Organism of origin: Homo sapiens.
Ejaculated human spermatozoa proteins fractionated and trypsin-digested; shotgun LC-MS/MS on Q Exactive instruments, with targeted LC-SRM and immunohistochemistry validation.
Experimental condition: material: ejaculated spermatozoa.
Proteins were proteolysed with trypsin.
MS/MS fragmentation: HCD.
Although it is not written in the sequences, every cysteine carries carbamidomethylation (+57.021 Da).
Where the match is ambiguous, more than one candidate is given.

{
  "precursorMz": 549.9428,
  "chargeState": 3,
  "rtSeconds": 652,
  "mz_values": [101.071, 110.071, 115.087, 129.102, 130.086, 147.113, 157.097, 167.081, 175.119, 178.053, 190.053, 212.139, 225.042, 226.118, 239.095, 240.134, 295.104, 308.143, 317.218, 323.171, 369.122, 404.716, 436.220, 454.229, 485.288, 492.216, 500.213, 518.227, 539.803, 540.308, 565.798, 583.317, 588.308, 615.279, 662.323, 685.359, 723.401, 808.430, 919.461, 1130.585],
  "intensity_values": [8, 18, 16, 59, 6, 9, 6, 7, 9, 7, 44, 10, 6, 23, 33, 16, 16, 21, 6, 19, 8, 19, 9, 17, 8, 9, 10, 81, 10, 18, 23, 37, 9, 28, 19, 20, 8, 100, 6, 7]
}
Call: (+42.01)-M(+15.99)EKAPPQPQHEGLK
Est. probability: 99%
Other possibilities: n/a
Molecular formula: C71H114N20O23S; Monoisotopic mass: 1646.8086 Da; Error: -1.3 ppm; Intensity explained: 73%; Bonds covered: 7 of 13; From protein: IQ domain-containing protein N (IQCN, Q9H0B3); Residues: 47-60; Protein's organism: Homo sapiens
Peak assignments: 147.113 y1; 317.218 y3; 583.317 y5; 808.430 y7; 404.716 y7^2; 1130.585 y10; 565.798 y10^2; 190.053 b1; 518.227 b4; 615.279 b5; 308.143 b5^2; 129.102 y1-H2O; 130.086 y1-NH3; 919.461 y8-NH3; 454.229 b4-CH4SO; 500.213 b4-H2O; 226.118 internal-PQ; 323.171 internal-PPQ; 492.216 internal-PQHE; 662.323 internal-PQHEGL; 101.071 immonium Q; 110.071 immonium H